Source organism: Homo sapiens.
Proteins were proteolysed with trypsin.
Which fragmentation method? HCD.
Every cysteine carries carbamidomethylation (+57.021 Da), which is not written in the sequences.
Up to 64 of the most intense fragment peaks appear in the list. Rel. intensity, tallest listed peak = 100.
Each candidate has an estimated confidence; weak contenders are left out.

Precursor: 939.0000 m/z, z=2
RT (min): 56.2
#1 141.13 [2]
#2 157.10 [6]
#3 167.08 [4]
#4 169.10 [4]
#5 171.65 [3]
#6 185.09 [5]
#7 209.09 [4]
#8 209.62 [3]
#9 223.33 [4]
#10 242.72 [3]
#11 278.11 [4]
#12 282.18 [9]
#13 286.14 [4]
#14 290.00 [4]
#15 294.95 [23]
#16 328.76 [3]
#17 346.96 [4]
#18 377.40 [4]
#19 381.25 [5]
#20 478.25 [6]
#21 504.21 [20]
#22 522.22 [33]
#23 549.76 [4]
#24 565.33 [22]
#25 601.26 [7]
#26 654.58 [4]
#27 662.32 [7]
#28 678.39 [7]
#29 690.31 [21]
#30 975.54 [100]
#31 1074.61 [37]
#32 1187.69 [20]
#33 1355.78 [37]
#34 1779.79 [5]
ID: [Gln->pyro-Glu]-QPEPSPALVPSLTVTTEK - probable
Modifications: cyclisation to pyroglutamate on the N-terminus
Theoretical neutral mass: 1875.9830 Da
Precursor mass error: +1.3 ppm
Explained intensity: 82%
Backbone bonds with an ion: 6 of 17
Species: Homo sapiens
Precursor neutral mass: 1875.985 Da
Explained peaks: 157.10 internal-PS-28 | 167.08 internal-PS-18 | 169.10 internal-PA | 185.09 internal-PS | 209.09 b2 | 282.18 internal-PAL | 381.25 internal-PALV | 478.25 y4 | 504.21 b5-18 | 522.22 b5 | 565.33 internal-PSPALV | 601.26 b6-18 | 662.32 a7 | 678.39 y13^2 | 690.31 b7 | 975.54 y9 | 1074.61 y10 | 1187.69 y11 | 1355.78 y13